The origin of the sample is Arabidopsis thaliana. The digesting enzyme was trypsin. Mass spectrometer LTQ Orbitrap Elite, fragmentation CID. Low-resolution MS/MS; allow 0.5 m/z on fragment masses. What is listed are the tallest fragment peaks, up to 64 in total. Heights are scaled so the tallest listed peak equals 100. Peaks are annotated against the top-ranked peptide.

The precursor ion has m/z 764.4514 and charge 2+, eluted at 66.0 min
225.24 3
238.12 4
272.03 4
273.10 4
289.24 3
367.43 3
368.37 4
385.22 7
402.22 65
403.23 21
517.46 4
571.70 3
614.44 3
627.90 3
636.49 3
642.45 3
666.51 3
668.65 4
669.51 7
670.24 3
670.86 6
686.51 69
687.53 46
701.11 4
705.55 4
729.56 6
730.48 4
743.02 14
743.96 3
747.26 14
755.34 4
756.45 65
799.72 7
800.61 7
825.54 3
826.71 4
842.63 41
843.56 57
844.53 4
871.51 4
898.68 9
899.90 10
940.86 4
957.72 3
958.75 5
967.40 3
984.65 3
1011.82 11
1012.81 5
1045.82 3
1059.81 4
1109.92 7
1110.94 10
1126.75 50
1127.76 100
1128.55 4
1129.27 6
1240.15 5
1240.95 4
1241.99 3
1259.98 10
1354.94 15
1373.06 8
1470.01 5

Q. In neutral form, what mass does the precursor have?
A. With 1.00728 as the proton mass, (m/z − 1.00728) × 2 = 1526.888 Da.

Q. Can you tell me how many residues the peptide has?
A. 13 amino acid residues.

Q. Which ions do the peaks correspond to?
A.
mz,ion
686.51,b6
402.22,y3
1126.75,b10
842.63,y7
403.23,y3 13C
1354.94,y12-NH3
1011.82,b9
898.68,b8
799.72,b7
669.51,b6-NH3
729.56,y6
1012.81,b9 13C
517.46,y4
730.48,y6 13C
825.54,y7-NH3
957.72,y8
289.24,y2

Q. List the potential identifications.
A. RLSLTDIVIDINR [probable, 90%]